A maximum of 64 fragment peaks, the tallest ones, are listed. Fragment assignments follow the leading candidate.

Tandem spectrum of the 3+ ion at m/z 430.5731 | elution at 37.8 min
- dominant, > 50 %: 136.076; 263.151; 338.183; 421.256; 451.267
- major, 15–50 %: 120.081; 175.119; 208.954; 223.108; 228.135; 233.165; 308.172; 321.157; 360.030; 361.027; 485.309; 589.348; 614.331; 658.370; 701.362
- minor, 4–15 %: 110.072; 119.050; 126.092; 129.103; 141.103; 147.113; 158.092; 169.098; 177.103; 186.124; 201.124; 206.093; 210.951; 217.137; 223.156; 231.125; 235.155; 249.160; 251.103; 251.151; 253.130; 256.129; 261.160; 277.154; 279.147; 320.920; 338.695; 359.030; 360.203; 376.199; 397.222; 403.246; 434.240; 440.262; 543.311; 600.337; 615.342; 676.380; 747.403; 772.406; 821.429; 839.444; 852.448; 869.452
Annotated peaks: 175.119 y1 | 338.183 y2 | 451.267 y3 | 614.331 y4 | 701.362 y5 | 772.406 y6 | 869.452 y7 | 308.172 b2 | 421.256 b3 | 589.348 b5 | 676.380 b6 | 338.695 b6^2 | 839.444 b7 | 158.092 y1-17 | 321.157 y2-17 | 434.240 y3-17 | 403.246 b3-18 | 658.370 b6-18 | 821.429 b7-18 | 141.103 internal-PA-28 | 169.098 internal-PA | 223.108 internal-SY-28 | 223.156 internal-HL-28 | 249.160 internal-YL-28 | 251.103 internal-SY | 251.151 internal-HL | 256.129 internal-PAS | 277.154 internal-YL | 110.072 H immonium | 136.076 Y immonium
Best candidate: [+42.0106]-KHLPASYLYR
Assignment confidence: 98%
Could also be: none in contention
Modifications: acetylation on the N-terminus; Error: +3.6 ppm; Bond coverage: 8 of 9

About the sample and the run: Sample source (organism): Homo sapiens. Proteolytic enzyme: trypsin. Precursor fragmentation: HCD.